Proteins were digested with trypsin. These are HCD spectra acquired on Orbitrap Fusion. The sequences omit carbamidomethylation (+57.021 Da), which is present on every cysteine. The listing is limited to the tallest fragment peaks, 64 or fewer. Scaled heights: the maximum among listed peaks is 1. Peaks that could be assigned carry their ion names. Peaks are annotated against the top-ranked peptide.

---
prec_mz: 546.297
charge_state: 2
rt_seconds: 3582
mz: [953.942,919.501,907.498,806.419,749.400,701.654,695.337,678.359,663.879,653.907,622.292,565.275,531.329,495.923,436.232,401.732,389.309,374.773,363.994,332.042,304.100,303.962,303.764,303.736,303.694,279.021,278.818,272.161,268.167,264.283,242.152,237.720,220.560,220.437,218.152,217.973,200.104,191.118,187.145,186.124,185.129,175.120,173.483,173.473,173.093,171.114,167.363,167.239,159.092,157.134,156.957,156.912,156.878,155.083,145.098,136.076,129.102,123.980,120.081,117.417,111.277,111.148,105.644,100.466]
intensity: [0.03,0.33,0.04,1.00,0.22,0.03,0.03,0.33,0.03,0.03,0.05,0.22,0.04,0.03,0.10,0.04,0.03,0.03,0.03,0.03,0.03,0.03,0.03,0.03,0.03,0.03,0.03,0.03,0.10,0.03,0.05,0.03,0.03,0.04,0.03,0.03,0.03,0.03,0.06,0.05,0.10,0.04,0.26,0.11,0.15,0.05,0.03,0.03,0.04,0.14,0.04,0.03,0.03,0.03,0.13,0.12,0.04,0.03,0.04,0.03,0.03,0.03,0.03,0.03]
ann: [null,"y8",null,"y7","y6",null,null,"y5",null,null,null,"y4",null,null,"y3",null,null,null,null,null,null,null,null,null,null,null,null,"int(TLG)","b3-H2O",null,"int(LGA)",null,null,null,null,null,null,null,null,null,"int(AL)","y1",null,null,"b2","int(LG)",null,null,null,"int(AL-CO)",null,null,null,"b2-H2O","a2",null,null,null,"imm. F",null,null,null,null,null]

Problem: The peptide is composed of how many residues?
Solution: Peptide length = 10 residues.

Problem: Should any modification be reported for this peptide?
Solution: No, nothing to report.

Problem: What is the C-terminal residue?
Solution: That is arginine (R).

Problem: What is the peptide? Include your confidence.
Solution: ATLGALENFR
Probability: 99%